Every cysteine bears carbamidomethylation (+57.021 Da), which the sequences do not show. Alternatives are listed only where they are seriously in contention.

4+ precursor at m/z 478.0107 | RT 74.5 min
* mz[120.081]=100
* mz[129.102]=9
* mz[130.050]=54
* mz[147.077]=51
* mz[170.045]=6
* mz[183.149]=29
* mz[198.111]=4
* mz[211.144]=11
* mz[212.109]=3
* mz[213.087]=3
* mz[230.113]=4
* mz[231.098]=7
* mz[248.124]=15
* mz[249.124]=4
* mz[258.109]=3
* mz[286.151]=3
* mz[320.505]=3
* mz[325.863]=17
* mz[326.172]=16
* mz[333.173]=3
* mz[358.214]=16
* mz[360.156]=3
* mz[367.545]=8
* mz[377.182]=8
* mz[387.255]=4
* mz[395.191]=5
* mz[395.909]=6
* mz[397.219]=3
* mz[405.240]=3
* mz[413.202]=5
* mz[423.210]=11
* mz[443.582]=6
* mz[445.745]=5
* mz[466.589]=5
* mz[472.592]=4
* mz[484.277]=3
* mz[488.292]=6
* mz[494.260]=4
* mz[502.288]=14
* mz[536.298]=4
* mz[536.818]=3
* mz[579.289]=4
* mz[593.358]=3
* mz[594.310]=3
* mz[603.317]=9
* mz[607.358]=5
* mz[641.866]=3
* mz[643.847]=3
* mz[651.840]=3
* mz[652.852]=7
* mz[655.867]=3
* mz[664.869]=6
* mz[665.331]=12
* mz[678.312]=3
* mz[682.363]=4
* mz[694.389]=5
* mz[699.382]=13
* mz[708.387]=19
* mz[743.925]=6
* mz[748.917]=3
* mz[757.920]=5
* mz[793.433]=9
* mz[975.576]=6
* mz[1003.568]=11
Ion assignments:
Imm-F 120.081
y1-17 130.050
y1 147.077
internal-PI-28 183.149
internal-PI 211.144
b3^2 212.109
y2-18 230.113
y2-17 231.098
y2 248.124
internal-FT 249.124
b2 286.151
internal-PID 326.172
b5^2 333.173
b9^3 367.545
y3-18 377.182
y3 395.191
b6^2 397.219
b10^3 405.240
internal-PIDS 413.202
b3 423.210
b11^3 443.582
b7^2 445.745
b12^3 472.592
y4 494.260
b8^2 502.288
b4 536.298
b10^2 607.358
b11-18^2 655.867
b11^2 664.869
b5 665.331
y6-18 678.312
b12-18^2 699.382
b12^2 708.387
b13-18^2 748.917
b13^2 757.920
b6 793.433
a8 975.576
b8 1003.568
Candidate sequences:
1) REHLEKPIPIDSVFTQ (0.99)
Modifications: none; Chemical formula: C86H137N23O26; Mass error: +1.7 ppm; Share of listed intensity explained: 77%; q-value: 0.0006; Measured neutral mass: 1908.014 Da; Termini: one end was not made by the enzyme; Order not shown by the fragments: R1-E2

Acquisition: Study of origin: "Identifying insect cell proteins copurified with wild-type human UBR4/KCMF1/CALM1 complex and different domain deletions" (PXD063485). Biological source: Trichoplusia ni. The sample: strain: High Five cells; material: purified recombinant human UBR4/KCMF1/CALM1 complex with copurified insect proteins; extract: HisTrap affinity and size-exclusion purification. Cleaved with Asp-N. Fragmentation by HCD; spectra measured on Orbitrap Exploris 480.